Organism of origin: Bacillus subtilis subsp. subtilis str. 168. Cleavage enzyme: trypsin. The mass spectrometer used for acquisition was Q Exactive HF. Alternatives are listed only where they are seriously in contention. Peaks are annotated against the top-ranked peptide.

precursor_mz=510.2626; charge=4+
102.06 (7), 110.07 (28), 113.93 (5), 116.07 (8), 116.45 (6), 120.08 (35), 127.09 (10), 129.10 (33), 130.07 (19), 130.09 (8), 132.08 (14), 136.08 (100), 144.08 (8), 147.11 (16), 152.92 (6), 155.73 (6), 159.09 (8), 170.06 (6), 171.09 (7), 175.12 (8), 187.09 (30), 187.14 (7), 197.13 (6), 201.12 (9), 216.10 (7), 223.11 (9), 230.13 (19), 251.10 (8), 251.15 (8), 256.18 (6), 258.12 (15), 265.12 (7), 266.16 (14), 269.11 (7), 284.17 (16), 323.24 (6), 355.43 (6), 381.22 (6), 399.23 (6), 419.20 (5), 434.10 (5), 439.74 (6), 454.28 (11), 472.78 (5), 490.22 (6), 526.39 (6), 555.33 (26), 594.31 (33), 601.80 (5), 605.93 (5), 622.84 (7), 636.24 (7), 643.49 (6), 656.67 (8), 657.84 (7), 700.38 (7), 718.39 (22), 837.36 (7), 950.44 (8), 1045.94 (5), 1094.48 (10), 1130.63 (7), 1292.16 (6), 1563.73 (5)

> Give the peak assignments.
147.11: y1 +K
284.17: y2 +H
454.28: y4 +GI
555.33: y5 +T
718.39: y6 +Y
472.78: y8++ +LL
1130.63: y10 +AD
594.31: y15+++
258.12: b2 +AW
1094.48: b9
129.10: y1-H2O
130.09: y1-NH3
266.16: y2-H2O
700.38: y6-H2O
230.13: a2
251.15: internal IH
265.12: internal YT
102.06: immonium E
110.07: immonium H
136.08: immonium Y
159.09: immonium W

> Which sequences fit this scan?
AWTKEEYADLLYTGIHK
Assignment confidence: confident, 98%

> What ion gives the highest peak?
Ion: immonium Y. m/z: 136.08. Corresponds to the immonium ion of tyrosine.